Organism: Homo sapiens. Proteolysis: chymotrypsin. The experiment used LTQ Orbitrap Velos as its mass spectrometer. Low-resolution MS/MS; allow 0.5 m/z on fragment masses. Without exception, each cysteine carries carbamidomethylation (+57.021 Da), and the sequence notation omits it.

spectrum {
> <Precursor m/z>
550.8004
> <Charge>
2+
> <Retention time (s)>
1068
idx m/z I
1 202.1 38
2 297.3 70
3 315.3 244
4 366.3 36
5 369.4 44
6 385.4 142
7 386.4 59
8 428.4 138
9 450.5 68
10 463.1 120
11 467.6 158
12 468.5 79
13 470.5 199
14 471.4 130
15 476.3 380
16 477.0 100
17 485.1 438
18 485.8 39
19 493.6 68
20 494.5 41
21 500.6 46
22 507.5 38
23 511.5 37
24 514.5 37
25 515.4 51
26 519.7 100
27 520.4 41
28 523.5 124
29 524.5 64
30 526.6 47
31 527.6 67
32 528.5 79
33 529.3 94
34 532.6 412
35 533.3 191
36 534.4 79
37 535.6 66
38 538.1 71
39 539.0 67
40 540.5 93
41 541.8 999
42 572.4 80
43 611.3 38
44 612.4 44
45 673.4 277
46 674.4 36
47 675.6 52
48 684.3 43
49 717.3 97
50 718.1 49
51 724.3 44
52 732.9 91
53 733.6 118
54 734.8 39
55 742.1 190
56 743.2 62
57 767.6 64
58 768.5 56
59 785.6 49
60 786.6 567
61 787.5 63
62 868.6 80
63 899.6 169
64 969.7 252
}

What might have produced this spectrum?
NSILTTHTTL
Probability: 99%

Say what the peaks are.
p-18^2 at 541.8, y7 at 786.6, y9-18^2 or b9^2 at 485.1, y6 at 673.4, b9 at 969.7, b3 at 315.3, y8 at 899.6, b4 at 428.4, y4 at 471.4, b5 at 529.3, b8 at 868.6, y5 at 572.4, b3-18 at 297.3, y8^2 at 450.5, b7 at 767.6, y7 iso1 at 787.5, b6-18 at 612.4, b5-18 at 511.5, y6 iso1 at 674.4

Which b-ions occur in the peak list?
b3, b4, b5, b7, b8 and b9.

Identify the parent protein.
Tubulin alpha-1A chain (TUBA1A, Q71U36), residues 186 to 195; it is shared, with other genes numbering 7.

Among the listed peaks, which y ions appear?
y4, y5, y6, y7 and y8.